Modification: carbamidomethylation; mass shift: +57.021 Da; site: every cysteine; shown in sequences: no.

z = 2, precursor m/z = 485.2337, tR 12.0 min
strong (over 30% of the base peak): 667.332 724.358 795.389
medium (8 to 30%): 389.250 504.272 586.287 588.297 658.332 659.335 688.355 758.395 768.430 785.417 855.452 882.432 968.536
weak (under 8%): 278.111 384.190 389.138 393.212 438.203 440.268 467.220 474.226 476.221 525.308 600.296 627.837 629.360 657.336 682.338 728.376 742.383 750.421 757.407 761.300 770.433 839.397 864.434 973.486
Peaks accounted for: 724.358 (y6), 795.389 (y7), 667.332 (y5), 504.272 (y4), 882.432 (y8), 389.250 (y3), 864.434 (y8-H2O), 476.221 (parent-H2O++)
Likeliest peptide: SSAGYDLTR
Assignment confidence: 99%
Modified residues: none
Theoretical neutral mass: 968.4563 Da
Backbone bonds with an ion: 6 of 8
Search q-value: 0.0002
Protein: D-lactate dehydrogenase (cytochrome) (PDIGIT_LOCUS12922, A0A9W4UQ13)
Taxon: Periconia digitata
Stretches of unproven order: L7-R9

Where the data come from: Sample species: Periconia digitata. The proteins had been digested by trypsin. Instrument used: timsTOF Pro.